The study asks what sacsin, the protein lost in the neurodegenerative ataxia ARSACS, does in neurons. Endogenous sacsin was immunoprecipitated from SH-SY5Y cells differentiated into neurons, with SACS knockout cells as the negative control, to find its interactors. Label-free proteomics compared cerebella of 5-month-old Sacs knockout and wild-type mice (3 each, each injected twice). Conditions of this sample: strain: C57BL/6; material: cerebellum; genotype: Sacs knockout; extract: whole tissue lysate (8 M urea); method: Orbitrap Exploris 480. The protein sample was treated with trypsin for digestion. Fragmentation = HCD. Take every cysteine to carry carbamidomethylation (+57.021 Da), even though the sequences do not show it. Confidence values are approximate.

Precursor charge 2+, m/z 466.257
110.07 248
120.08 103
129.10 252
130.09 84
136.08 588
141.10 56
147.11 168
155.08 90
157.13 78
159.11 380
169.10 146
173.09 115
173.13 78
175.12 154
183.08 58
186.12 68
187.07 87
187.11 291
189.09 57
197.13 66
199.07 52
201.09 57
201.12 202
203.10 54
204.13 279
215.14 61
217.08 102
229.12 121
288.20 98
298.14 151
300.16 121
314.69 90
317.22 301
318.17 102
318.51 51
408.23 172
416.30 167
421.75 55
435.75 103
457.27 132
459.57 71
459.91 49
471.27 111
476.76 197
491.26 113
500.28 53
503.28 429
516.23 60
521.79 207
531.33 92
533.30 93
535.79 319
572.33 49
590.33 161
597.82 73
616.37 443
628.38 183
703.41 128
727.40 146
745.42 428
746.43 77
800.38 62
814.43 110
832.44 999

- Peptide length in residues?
  Length: 9 residues.

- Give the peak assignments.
  y1 +K = 147.11, y2 +G = 204.13, y3 +L = 317.22, y5 +GE = 503.28, y6 +L = 616.37, y7 +E = 745.42, y8 +S = 832.44, b2 +VS = 187.11, y1-H2O = 129.10, y1-NH3 = 130.09, y2-H2O = 186.12, y7-H2O = 727.40, y8-H2O = 814.43, b2-H2O = 169.10, b3-H2O = 298.14, a2 = 159.11, int. GE = 187.07, int. SE-CO = 189.09, int. SE-H2O = 199.07, int. SE = 217.08, int. ELG = 300.16

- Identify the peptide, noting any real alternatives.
  VSELGELGK, firm, 99%

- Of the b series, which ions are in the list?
  b2.

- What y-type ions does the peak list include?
  y1, y2, y3, y5, y6, y7 and y8.